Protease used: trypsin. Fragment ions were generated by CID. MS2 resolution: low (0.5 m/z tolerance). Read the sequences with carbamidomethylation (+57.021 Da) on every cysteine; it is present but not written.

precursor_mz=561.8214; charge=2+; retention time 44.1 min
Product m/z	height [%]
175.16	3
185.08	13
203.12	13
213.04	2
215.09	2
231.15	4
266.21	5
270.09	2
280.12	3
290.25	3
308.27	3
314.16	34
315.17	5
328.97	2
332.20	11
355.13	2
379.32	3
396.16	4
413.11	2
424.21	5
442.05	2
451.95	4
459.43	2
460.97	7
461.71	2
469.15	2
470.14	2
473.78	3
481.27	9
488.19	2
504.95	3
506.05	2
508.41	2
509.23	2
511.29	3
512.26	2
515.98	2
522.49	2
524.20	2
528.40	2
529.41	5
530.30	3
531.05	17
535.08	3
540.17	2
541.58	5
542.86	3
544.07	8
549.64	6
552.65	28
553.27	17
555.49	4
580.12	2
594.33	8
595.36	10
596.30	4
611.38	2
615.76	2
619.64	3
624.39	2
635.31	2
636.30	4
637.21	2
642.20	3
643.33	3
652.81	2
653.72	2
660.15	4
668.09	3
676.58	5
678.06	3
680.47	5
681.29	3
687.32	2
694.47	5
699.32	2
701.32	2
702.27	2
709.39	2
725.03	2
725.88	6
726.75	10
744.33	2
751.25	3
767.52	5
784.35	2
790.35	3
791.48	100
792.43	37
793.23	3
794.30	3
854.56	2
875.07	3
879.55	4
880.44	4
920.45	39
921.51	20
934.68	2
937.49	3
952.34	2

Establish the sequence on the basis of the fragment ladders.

Precursor neutral mass is 1121.628 Da (m/z 561.8214, charge state 2+).

y ladder as read from the C-terminus, with water plus a proton (19.018) as the base:
y2 266.21: +247.19 = tentatively C(+57.02) + S, order unknown
y3 379.32: +113.11 = L/I
y4 508.41: +129.09 = E
y5 595.36: +86.95 = S
y6 694.47: +99.11 = V
y7 791.48: +97.01 = P
y8 920.45: +128.97 = E
Taking the last y ion from MH+ leaves 202.19 = tentatively A + M, or D + S, or T + T, order unknown

Series: b; read from: N-terminus; start: a proton (1.007):
b2 203.12: +202.11 = tentatively A + M, or D + S, or T + T, order unknown
b3 332.20: +129.08 = E
b ion 744.33: +412.13 = an open gap
Last b -> MH+ - H2O (whole peptide): 360.29 = an open gap

That gives [202.11]EPVSEL[247.19]; these steps do not settle the rest. L = Leu or Ile.

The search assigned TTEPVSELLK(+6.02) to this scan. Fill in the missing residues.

TT accounts for the 202.11 gap (calc. 202.095).
LK(+6.02) accounts for the 247.19 gap (calc. 247.199).
Calculated mass 1121.628 Da; observed 1121.628 Da.

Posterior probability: 99%
Assigned peaks:
266.21 → y_2
379.32 → y_3
508.41 → y_4
595.36 → y_5
694.47 → y_6
791.48 → y_7
920.45 → y_8
203.12 → b_2
332.20 → b_3
744.33 → b_7
185.08 → b_2-H2O
314.16 → b_3-H2O
175.16 → a_2
552.65 → prec-H2O 2+
596.30 → y_5 iso1
792.43 → y_7 iso1
921.51 → y_8 iso1